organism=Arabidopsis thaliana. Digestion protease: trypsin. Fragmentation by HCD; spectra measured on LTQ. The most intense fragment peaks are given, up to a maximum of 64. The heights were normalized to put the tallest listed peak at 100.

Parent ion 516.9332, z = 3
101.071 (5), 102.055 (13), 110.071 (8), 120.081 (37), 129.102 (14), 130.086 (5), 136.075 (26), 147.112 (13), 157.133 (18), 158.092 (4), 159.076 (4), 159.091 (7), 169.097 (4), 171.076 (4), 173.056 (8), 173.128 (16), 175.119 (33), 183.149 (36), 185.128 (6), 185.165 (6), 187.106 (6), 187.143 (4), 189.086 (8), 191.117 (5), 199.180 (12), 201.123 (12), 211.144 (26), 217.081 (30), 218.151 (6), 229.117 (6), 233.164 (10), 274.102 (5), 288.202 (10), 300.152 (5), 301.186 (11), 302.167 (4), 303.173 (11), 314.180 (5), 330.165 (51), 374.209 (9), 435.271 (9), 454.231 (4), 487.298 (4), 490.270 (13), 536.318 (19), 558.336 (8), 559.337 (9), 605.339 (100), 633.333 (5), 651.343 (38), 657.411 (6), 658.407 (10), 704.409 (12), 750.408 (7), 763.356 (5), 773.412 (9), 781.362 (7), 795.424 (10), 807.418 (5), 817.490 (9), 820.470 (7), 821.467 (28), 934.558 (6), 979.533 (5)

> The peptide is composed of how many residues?
The peptide is 14 residues long.

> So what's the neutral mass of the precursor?
The calculation (m/z − 1.00728) × 3 returns 1547.778 Da.

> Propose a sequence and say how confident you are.
- AIM(ox)HAGTTVDTFLR, 98%

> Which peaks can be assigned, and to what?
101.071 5 unassigned
102.055 13 unassigned
110.071 8 imm. H
120.081 37 imm. F
129.102 14 unassigned
130.086 5 unassigned
136.075 26 unassigned
147.112 13 unassigned
157.133 18 a2
158.092 4 y1-17
159.076 4 unassigned
159.091 7 unassigned
169.097 4 unassigned
171.076 4 unassigned
173.056 8 unassigned
173.128 16 unassigned
175.119 33 y1
183.149 36 unassigned
185.128 6 b2
185.165 6 unassigned
187.106 6 unassigned
187.143 4 unassigned
189.086 8 unassigned
191.117 5 unassigned
199.180 12 unassigned
201.123 12 unassigned
211.144 26 unassigned
217.081 30 unassigned
218.151 6 unassigned
229.117 6 unassigned
233.164 10 unassigned
274.102 5 unassigned
288.202 10 y2
300.152 5 unassigned
301.186 11 unassigned
302.167 4 unassigned
303.173 11 unassigned
314.180 5 unassigned
330.165 51 unassigned
374.209 9 unassigned
435.271 9 y3
454.231 4 unassigned
487.298 4 unassigned
490.270 13 unassigned
536.318 19 y4
558.336 8 unassigned
559.337 9 unassigned
605.339 100 unassigned
633.333 5 y5-18
651.343 38 y5
657.411 6 unassigned
658.407 10 unassigned
704.409 12 unassigned
750.408 7 y6
763.356 5 unassigned
773.412 9 unassigned
781.362 7 b8-18
795.424 10 unassigned
807.418 5 unassigned
817.490 9 unassigned
820.470 7 unassigned
821.467 28 unassigned
934.558 6 unassigned
979.533 5 unassigned

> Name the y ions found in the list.
y1, y2, y3, y4, y5 and y6.